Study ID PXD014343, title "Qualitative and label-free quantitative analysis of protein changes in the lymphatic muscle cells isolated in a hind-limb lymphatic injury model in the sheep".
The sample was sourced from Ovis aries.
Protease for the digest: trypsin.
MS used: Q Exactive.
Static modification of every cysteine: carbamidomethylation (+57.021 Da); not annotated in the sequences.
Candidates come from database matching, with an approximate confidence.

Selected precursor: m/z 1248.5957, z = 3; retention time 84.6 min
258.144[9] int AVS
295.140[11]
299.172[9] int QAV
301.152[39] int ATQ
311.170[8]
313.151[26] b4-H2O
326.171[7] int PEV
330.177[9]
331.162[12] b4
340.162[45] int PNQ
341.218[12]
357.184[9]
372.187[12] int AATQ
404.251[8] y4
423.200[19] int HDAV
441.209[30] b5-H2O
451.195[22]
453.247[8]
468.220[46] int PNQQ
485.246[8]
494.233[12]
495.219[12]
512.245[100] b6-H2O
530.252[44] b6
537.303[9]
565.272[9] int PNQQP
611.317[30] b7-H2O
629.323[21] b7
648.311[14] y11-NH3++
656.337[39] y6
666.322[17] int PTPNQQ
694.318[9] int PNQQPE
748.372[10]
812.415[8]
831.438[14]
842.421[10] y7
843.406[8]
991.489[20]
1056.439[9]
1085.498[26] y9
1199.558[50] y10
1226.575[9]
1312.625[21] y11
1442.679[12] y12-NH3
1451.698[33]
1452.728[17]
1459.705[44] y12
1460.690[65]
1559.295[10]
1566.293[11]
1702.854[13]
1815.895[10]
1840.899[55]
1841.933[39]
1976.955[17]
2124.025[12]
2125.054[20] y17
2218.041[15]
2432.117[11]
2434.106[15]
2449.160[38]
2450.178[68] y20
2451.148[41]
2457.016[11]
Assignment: SAATQAVPTPNQQPEVFYNQIFINNEWHDAVSK
Match confidence: 90%
Mods: none
Molecular formula: C168H247N45O53
Cleavages seen: 12 of 32
Neutral mass: 3742.765 Da
Order not fixed by the main ion series: S1-T4, Q5-A6, P8-Q13, P14-V16, F17-I21, N25-E26, H28-D29, A30-K33